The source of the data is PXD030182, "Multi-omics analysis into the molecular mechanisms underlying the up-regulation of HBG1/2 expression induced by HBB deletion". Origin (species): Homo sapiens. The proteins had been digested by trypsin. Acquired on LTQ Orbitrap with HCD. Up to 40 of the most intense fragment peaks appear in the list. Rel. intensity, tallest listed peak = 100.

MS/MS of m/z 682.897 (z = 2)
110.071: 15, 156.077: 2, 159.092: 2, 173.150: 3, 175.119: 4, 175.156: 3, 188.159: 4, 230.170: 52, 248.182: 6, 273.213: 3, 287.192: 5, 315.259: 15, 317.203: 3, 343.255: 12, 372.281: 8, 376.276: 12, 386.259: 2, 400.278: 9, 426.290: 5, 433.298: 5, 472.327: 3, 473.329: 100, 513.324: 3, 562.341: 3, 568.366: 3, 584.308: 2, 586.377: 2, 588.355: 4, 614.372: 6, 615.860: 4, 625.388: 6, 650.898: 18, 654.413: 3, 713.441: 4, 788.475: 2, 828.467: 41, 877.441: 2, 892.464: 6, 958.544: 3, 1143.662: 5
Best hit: [+229.1629]-LM[+15.9949]STVDPK[+229.1629]
Probability: 99%
Alternatives: nothing close
Modifications: a TMT 6/10/11-plex tag on the N-terminus, oxidation on M2 and a TMT 6/10/11-plex tag on K8
Calculated mass: 1363.7787 Da
Intensity explained: 73%
Cleavages seen: 5 of 7
Source protein: Serine/arginine-rich splicing factor 11 (SRSF11, Q05519)
Observed mass: 1363.779 Da
Residues the ladder does not order: M2-S3, T4-V5
Ion assignments:
intact tag: 230.170
a1: 315.259
b1: 343.255
y1: 376.276
b2-CH4SO: 426.290
y2: 473.329
b3-CH4SO: 513.324
y3: 588.355
b4-CH4SO: 614.372
precursor-CH4SO++: 650.898
b5-CH4SO: 713.441
y5: 788.475
b6-CH4SO: 828.467
b6: 892.464
y7-CH4SO: 958.544